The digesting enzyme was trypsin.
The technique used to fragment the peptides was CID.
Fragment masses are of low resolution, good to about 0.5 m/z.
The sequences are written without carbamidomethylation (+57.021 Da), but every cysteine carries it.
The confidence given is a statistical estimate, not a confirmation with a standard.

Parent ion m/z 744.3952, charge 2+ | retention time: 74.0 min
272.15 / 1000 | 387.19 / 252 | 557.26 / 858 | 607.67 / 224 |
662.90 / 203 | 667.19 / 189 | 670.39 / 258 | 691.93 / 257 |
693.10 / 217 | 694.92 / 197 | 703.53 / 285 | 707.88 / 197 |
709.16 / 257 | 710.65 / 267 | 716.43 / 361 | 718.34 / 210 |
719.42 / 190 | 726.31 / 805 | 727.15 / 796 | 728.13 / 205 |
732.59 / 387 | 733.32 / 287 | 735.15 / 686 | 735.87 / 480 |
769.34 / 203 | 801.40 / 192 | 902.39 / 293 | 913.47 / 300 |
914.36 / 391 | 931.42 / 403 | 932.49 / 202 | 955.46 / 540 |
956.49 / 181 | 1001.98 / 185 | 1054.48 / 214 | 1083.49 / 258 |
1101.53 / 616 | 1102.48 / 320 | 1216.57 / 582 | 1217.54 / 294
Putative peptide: ANTFVGEVLGLDPR
Reliability: 99%
Alternative assignments: -
Elemental formula: C66H106N18O21 | Calculated mass: 1486.7780 Da | Precursor mass error: -1.4 ppm | Intensity explained: 53% | Cleavages seen: 8 of 13 | Precursor neutral mass: 1486.776 Da | Order not shown by the fragments: N2-F4, G6-E7, G10-L11, P13-R14
Fragment assignments: 272.15 y(2); 387.19 y(3); 557.26 y(5); 670.39 y(6); 709.16 y(13)++; 735.15 parent-H2O++; 769.34 y(7); 801.40 b(8)-NH3; 913.47 b(9)-H2O; 931.42 b(9); 932.49 b(9) 13C; 955.46 y(9); 956.49 y(9) 13C; 1054.48 y(10); 1083.49 b(11)-H2O; 1101.53 b(11); 1102.48 b(11) 13C; 1216.57 b(12); 1217.54 b(12) 13C